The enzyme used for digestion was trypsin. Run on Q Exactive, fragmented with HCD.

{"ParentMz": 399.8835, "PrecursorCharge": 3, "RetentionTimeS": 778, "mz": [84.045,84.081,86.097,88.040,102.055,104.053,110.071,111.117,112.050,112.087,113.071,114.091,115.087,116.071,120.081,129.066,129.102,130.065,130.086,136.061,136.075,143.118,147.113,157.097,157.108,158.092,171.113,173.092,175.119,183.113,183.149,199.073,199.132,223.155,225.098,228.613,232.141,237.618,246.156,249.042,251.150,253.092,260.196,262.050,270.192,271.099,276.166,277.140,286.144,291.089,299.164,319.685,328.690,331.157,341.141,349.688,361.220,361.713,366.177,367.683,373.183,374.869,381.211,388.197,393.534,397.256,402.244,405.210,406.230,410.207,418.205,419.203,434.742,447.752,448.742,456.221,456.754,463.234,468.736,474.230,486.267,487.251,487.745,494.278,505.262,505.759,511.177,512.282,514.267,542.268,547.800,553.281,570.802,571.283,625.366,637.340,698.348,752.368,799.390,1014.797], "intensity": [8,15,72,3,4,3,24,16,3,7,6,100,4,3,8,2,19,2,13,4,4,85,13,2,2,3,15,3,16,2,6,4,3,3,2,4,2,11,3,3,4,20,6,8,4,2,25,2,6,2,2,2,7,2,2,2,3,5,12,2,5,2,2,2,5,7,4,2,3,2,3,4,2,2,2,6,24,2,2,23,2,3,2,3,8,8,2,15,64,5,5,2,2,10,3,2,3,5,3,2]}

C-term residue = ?
Arginine [R].

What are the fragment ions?
175.119 y1+ +R; 276.166 y2+ +T; 405.210 y3+ +E; 542.268 y4+ +H; 349.688 y5++ +R; 406.230 y6++ +L; 456.754 y7++ +T; 514.267 y8++ +D; 171.113 b2+ +GL; 328.690 b6++; 157.108 y1-H2O+; 158.092 y1-NH3+; 447.752 y7-H2O++; 505.262 y8-H2O++; 505.759 y8-NH3++; 319.685 b6-H2O++; 143.118 a2+; 270.192 int. LR; 486.267 int. DTLR; 84.045 imm(E-H2O); 86.097 imm(L/I); 88.040 imm(D); 102.055 imm(E); 110.071 imm(H); 112.087 imm(R-NH3)

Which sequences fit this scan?
GLDTLRHETR
Certainty: 0.99
Other contenders: n/a

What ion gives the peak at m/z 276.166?
m/z 276.166 corresponds to y2+, i.e. the last 2 residues (TR), charge 1+.

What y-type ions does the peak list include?
y1, y2, y3, y4, y5, y6, y7 and y8.